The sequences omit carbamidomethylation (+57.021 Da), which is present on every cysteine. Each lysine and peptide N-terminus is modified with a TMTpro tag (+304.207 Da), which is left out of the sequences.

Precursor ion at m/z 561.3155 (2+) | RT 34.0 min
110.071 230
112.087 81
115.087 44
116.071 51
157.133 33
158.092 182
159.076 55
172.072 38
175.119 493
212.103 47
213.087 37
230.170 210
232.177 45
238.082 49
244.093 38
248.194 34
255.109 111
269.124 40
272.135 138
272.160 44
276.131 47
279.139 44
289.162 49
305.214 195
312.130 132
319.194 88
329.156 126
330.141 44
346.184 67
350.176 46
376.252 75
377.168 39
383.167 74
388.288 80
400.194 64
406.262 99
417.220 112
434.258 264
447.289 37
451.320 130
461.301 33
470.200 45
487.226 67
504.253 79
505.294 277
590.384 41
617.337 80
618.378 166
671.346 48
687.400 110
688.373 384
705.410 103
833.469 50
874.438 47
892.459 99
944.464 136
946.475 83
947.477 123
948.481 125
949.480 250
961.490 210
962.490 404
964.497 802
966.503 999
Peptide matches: {"EALSAGNR": "99%"}
Mods: only the fixed ones
Molecular formula: C40[13C]7H81N13[15N]2O16
Calculated monoisotopic mass: 1120.6161 Da
Error: +0.3 ppm
Matched intensity: 39%
Backbone bonds with an ion: 7 of 7
Source protein: DnaJ homolog subfamily B member 14 (Dnajb14, Q149L6)
Species: Mus musculus
Observed mass: 1120.616 Da
Order not shown by the fragments: none
Assigned peaks:
110.071 230 ?
112.087 81 imm R-NH3
115.087 44 ?
116.071 51 ?
157.133 33 ?
158.092 182 y1-NH3
159.076 55 ?
172.072 38 ?
175.119 493 y1
212.103 47 ?
213.087 37 ?
230.170 210 ?
232.177 45 ?
238.082 49 ?
244.093 38 ?
248.194 34 ?
255.109 111 ?
269.124 40 ?
272.135 138 y2-NH3
272.160 44 int ALS
276.131 47 ?
279.139 44 ?
289.162 49 y2
305.214 195 cleaved tag
312.130 132 ?
319.194 88 ?
329.156 126 y3-NH3
330.141 44 int SAGN
346.184 67 y3
350.176 46 ?
376.252 75 ?
377.168 39 ?
383.167 74 ?
388.288 80 ?
400.194 64 y4-NH3
406.262 99 a1
417.220 112 y4
434.258 264 b1
447.289 37 ?
451.320 130 ?
461.301 33 ?
470.200 45 ?
487.226 67 y5-NH3
504.253 79 y5
505.294 277 b2
590.384 41 a3
617.337 80 y6
618.378 166 b3
671.346 48 y7-NH3
687.400 110 b4-H2O
688.373 384 y7
705.410 103 b4
833.469 50 b6
874.438 47 ?
892.459 99 ?
944.464 136 ?
946.475 83 ?
947.477 123 ?
948.481 125 ?
949.480 250 ?
961.490 210 ?
962.490 404 ?
964.497 802 ?
966.503 999 ?

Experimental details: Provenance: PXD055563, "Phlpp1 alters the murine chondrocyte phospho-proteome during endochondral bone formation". The sample comes from Mus musculus. The sample: material: chondrocytes; extract: total protein (unenriched); fraction: 08. The enzyme used for digestion was trypsin. MS used: Orbitrap Fusion Lumos.